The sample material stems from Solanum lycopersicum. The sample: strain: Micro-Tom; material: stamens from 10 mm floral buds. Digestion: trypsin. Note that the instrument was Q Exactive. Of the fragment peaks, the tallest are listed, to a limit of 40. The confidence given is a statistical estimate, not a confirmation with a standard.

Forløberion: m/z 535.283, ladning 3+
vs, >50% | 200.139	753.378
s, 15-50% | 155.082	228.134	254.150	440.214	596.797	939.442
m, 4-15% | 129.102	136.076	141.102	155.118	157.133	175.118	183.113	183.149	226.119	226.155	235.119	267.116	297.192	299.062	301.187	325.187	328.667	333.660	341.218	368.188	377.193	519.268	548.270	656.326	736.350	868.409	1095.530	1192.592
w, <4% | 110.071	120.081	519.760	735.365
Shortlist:
#1 NILAPGVADPHGTWR: confident
PTMs: none; Formula: C72H110N22O20; Backbone bonds with an ion: 11 of 14; Source protein: Pectin acetylesterase (A0A3Q7HJU0); Protein positions: 398-412; Order not shown by the fragments: N1-I2, G12-W14
Fragment ions: 175.118 y1 | 519.268 y4 | 656.326 y5 | 328.667 y5(2+) | 753.378 y6 | 377.193 y6(2+) | 868.409 y7 | 939.442 y8 | 519.760 y9(2+) | 1095.530 y10 | 548.270 y10(2+) | 1192.592 y11 | 596.797 y11(2+) | 228.134 b2 | 341.218 b3 | 735.365 y6-H2O | 736.350 y6-NH3 | 368.188 y6-H2O(2+) | 200.139 a2 | 155.082 PG internal | 226.119 APG internal | 235.119 PH internal | 254.150 PGV internal | 325.187 APGV internal | 440.214 PGVAD internal | 110.071 Imm-H